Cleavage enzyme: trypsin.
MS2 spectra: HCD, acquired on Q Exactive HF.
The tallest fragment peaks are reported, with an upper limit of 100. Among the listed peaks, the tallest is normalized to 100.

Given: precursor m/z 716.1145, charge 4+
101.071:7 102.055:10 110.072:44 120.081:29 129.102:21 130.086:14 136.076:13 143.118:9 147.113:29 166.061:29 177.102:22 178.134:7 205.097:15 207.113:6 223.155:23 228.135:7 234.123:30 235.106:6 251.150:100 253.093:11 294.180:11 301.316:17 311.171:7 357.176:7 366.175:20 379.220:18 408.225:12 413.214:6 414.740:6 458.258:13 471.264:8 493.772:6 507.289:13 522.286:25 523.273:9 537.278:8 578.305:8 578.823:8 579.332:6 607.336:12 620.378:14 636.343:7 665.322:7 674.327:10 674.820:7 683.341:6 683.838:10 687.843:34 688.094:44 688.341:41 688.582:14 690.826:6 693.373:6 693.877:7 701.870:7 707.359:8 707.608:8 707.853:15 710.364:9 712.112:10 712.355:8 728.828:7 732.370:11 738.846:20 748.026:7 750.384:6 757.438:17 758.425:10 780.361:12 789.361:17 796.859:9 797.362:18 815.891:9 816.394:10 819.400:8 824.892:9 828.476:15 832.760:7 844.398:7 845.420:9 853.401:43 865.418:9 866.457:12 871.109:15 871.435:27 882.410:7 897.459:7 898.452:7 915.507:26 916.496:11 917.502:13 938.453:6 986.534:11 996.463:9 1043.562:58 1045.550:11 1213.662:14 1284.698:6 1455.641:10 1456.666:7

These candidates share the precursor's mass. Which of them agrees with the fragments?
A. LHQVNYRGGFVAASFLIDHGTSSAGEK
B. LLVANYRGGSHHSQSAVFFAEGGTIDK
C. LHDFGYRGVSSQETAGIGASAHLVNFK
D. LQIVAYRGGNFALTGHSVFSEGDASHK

Answer: C, LHDFGYRGVSSQETAGIGASAHLVNFK. Count of matched b and y ions: 5 for A, 1 for B, 33 for C and 1 for D.

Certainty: 99%
Assignments: 147.113: y1; 294.180: y2; 408.225: y3; 507.289: y4; 620.378: y5; 757.438: y6; 379.220: y6++; 828.476: y7; 414.740: y7++; 915.507: y8; 458.258: y8++; 986.534: y9; 493.772: y9++; 1043.562: y10; 522.286: y10++; 578.823: y11++; 1213.662: y12; 607.336: y12++; 1284.698: y13; 693.373: y14++; 710.364: y21+++; 832.760: y24+++; 871.109: y25+++; 687.843: y26++++; 251.150: b2; 366.175: b3; 523.273: b9++; 674.327: b12++; 738.846: b13++; 789.361: b14++; 824.892: b15++; 853.401: b16++; 938.453: b18++; 748.026: b22+++; 129.102: y1-H2O; 130.086: y1-NH3; 871.435: b7-H2O; 665.322: b12-H2O++; 780.361: b14-H2O++; 815.891: b15-H2O++; 844.398: b16-H2O++; 223.155: a2; 177.102: internal-FG-CO; 205.097: internal-FG; 228.135: internal-GIG; 253.093: internal-HD; 101.071: immonium Q; 102.055: immonium E; 110.072: immonium H; 120.081: immonium F; 136.076: immonium Y; 688.094: y26++++ isotope; 688.341: y26++++ 2nd isotope; 693.877: y14++ isotope; 816.394: b15-H2O++ isotope